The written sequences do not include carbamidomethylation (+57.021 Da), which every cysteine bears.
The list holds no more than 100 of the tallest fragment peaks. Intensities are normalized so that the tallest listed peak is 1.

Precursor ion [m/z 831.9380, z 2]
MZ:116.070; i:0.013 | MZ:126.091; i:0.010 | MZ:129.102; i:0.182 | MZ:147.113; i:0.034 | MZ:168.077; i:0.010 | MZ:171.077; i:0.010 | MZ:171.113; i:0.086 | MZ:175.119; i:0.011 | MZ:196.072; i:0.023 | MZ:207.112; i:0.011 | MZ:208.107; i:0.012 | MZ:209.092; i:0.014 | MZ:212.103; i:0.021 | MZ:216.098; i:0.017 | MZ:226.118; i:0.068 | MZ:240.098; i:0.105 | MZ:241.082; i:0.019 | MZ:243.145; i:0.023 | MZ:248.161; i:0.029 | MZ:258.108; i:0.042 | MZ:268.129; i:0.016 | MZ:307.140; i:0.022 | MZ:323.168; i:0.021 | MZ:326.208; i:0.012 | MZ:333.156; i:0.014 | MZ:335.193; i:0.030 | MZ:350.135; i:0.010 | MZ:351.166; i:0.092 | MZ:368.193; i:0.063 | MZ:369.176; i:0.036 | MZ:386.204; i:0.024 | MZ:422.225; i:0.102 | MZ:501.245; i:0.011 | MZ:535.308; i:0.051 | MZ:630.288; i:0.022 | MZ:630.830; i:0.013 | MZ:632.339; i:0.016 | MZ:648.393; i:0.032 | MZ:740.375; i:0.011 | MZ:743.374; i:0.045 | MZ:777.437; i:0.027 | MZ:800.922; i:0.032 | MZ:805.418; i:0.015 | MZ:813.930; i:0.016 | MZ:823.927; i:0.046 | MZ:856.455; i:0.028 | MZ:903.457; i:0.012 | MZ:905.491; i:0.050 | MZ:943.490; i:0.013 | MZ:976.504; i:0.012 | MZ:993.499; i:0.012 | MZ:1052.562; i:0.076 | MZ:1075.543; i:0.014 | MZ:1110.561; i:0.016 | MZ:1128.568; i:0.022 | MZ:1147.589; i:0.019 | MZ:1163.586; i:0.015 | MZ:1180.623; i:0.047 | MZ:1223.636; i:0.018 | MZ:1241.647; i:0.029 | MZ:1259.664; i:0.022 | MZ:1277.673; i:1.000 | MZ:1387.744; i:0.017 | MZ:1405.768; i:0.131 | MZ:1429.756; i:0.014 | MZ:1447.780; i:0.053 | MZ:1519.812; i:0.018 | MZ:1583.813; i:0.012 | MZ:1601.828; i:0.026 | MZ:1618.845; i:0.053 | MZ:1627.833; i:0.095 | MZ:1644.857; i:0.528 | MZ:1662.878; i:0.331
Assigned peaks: 1277.673 y11, 1662.878 p, 129.102 y1-H2O, 1405.768 y12, 240.098 b2-H2O, 422.225 y4, 1052.562 y9, 226.118 int. PQ, 368.193 b3-H2O, 535.308 y5, 905.491 y8, 1180.623 y10, 743.374 int. PQFQEI, 258.108 b2, 369.176 b3-NH3, 147.113 y1, 648.393 y6, 335.193 y3, 1241.647 b10, 248.161 y2, 777.437 y7, 386.204 b3, 243.145 int. NK, 1259.664 y11-H2O, 630.288 int. PQFQE, 1128.568 b9, 241.082 b2-NH3, 1519.812 y13, 1223.636 b10-H2O, 1110.561 b9-H2O, 1163.586 y10-NH3, 630.830 y11-NH3^2, 116.070 a1, 740.375 b6-H2O, 501.245 int. PQFQ
Top candidate: [+42.0106]-TNKPQFQEIISSTK
ID confidence: more likely than not
Neutral mass: 1661.861 Da

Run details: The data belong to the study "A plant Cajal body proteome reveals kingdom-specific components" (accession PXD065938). Sample: Nicotiana benthamiana. Proteolysis was carried out with trypsin. Peaks come from MaxQuant's processed lists, in which most multiply charged fragments are given as 1+.